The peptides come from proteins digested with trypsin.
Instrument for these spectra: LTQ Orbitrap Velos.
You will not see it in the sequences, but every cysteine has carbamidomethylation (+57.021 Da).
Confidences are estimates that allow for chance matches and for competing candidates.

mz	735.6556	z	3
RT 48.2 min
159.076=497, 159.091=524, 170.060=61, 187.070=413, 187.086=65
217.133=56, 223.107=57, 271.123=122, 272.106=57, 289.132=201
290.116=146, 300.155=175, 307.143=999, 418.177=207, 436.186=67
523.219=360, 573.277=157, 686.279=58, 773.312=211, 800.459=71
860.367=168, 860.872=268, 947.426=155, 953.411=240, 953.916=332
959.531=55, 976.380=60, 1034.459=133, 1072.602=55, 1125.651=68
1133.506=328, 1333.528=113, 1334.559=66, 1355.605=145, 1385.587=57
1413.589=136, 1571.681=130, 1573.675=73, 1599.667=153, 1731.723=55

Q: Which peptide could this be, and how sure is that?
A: DAIWTERPFNSDSYSECK (99%)

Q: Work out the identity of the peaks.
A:
mz,ion
159.076,a2
159.091,imm(W)
187.070,b2
289.132,y2-H2O
290.116,y2-NH3
300.155,b3
307.143,y2
418.177,y3-H2O
436.186,y3
523.219,y4
573.277,int WTER
686.279,y5
773.312,y6
860.367,y14++
860.872,y14++ M+1
953.411,y15++
953.916,y15++ M+1
1333.528,y11

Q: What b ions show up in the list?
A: b2 and b3.